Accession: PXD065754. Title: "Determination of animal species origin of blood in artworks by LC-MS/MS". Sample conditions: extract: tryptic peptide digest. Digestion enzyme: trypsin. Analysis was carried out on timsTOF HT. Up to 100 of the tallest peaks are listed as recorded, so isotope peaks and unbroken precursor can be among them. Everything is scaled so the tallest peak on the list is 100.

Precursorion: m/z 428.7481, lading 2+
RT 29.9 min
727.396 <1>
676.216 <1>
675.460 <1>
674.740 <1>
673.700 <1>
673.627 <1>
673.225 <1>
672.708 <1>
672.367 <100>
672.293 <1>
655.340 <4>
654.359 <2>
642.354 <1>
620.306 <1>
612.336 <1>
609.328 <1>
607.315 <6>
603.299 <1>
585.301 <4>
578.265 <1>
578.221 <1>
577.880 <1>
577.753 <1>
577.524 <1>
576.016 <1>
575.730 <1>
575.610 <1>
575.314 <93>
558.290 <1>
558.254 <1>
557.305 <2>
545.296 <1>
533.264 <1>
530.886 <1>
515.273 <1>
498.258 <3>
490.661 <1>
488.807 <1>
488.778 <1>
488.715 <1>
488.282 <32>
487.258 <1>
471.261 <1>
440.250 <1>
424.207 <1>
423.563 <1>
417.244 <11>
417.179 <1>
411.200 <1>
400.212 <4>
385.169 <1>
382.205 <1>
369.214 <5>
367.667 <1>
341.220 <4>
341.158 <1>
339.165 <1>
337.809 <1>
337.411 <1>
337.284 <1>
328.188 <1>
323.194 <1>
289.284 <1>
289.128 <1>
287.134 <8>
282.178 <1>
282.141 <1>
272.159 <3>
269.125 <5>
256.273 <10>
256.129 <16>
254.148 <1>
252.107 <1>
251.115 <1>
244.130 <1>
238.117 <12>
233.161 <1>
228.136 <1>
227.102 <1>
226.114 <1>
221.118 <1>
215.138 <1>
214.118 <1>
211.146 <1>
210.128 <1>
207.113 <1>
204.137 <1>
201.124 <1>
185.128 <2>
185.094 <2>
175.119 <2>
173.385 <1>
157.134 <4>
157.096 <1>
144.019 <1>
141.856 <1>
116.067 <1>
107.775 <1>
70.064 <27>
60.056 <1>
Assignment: ALPSAIER
Match confidence: 0.99
Not ruled out: none found
Formula: C37H65N11O12 | Calculated monoisotopic mass: 855.4814 Da | Precursor error: +0.3 ppm | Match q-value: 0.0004 | Neutral mass: 855.482 Da
Peaks accounted for: {"672.367": "y6", "575.314": "y5", "488.282": "y4", "70.064": "Imm-P", "256.129": "int. PSA", "238.117": "int. PSA-H2O", "417.244": "y3", "287.134": "y2-NH3", "369.214": "b4", "341.220": "a4", "157.134": "a2", "655.340": "y6-NH3", "272.159": "int. SAI", "498.258": "int. PSAIE", "557.305": "y5-H2O", "185.128": "b2", "654.359": "y6-H2O", "185.094": "int. PS", "175.119": "y1", "157.096": "int. PS-CO", "558.290": "y5-NH3", "471.261": "y4-NH3", "254.148": "int. SAI-H2O", "282.178": "b3", "211.146": "int. LP", "440.250": "b5"}